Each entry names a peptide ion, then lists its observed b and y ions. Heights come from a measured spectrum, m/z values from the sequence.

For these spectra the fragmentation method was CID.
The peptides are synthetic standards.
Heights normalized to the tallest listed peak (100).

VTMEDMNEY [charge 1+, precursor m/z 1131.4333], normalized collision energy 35
425.167=2.0[y3]  461.206=3.0[b4]  556.207=3.0[y4]
576.233=8.0[b5]  671.234=8.0[y5]  707.274=18.0[b6]
800.277=6.0[y6]  821.317=25.0[b7]  931.317=13.0[y7]
950.359=100.0[b8]  1032.365=1.0[y8]

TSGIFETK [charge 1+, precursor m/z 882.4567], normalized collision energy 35
248.160=5.0[y2]  359.193=48.0[b4]  377.203=23.0[y3]
506.261=31.0[b5]  524.271=100.0[y4]  635.304=39.0[b6]
637.356=15.0[y5]  694.377=68.0[y6]  736.351=24.0[b7]
781.409=16.0[y7]

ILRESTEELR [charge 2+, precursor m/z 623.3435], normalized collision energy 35
227.175=1.7[b2]  288.203=55.0[y2]  383.277=5.0[b3]
417.246=11.7[y3]  510.259=5.0[y8^2]  512.319=3.3[b4]
566.801=5.0[y9^2]  599.351=5.0[b5]  647.336=3.3[y5]
700.399=3.3[b6]  734.368=10.0[y6]  829.441=21.7[b7]
863.411=16.7[y7]  958.484=100.0[b8]  1071.568=11.7[b9]

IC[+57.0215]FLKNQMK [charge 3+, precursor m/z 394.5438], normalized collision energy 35
147.113=3.0[y1]  260.631=1.0[y4^2]  274.122=11.0[b2]
324.679=3.0[y5^2]  331.688=2.0[b5^2]  381.221=6.0[y6^2]
388.710=2.0[b6^2]  421.190=4.0[b3]  454.755=100.0[y7^2]
518.259=2.0[b8^2]  520.255=8.0[y4]  534.770=87.0[y8^2]
648.350=4.0[y5]  761.434=1.0[y6]

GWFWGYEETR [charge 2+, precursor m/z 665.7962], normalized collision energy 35
244.108=28.0[b2]  276.167=8.0[y2]  391.176=33.0[b3]
405.209=9.0[y3]  470.712=1.0[y7^2]  534.252=26.0[y4]
544.246=59.0[y8^2]  577.256=29.0[b4]  634.277=16.0[b5]
637.285=7.0[y9^2]  697.315=21.0[y5]  754.337=100.0[y6]
797.341=15.0[b6]  926.383=7.0[b7]  940.416=86.0[y7]
1055.426=8.0[b8]  1087.484=47.0[y8]  1156.473=4.0[b9]

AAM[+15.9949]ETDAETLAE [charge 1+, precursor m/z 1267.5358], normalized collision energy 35
633.309=1.1[y6]  635.234=5.6[b6]  706.271=6.7[b7]
748.336=3.4[y7]  835.314=18.0[b8]  849.384=2.2[y8]
936.362=21.4[b9]  978.426=4.5[y9]  1049.446=75.3[b10]
1120.483=100.0[b11]